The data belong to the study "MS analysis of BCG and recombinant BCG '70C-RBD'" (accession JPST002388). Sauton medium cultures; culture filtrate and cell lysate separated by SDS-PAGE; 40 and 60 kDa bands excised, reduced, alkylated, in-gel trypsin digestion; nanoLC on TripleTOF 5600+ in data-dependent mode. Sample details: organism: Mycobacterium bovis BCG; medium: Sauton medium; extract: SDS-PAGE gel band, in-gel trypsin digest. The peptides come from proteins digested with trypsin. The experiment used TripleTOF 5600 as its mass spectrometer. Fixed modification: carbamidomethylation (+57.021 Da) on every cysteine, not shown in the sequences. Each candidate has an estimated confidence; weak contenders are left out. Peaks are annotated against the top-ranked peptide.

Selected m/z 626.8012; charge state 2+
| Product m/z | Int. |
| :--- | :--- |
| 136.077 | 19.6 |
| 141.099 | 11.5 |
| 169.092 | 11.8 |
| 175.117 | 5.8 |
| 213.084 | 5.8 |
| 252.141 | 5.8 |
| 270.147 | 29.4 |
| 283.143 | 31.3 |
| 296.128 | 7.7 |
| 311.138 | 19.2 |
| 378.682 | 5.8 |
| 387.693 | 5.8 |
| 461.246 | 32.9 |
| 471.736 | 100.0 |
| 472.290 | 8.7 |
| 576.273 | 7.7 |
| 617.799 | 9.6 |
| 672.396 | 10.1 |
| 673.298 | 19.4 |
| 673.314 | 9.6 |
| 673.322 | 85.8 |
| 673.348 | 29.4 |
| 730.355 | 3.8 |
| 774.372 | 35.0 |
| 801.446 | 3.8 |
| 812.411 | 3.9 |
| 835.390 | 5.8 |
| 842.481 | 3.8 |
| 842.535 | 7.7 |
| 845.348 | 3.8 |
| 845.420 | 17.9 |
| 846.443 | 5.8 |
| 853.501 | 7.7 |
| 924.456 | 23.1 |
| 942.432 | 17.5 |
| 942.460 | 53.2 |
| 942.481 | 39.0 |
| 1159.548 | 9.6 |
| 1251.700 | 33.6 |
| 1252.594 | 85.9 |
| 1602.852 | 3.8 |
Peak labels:
  175.12 y(1) +R
  461.25 y(5)
  576.27 y(6) +D
  673.32 y(7) +P
  774.37 y(8) +T
  387.69 y(8) 2+
  845.42 y(9) +A
  942.46 y(10) +P
  471.74 y(10) 2+
  311.14 b(2) +YF
  378.68 y(8)-H2O 2+
  924.46 y(10)-H2O
  283.14 a(2)
  617.80 precursor-H2O 2+
  1252.59 precursor
  136.08 immonium Y
Leading candidate: YFPATPDSAAGR
Reliability: 99%
Alternatives: -
Molecular formula: C56H81N15O18
Theoretical neutral mass: 1251.5884 Da
Precursor error: -0.4 ppm
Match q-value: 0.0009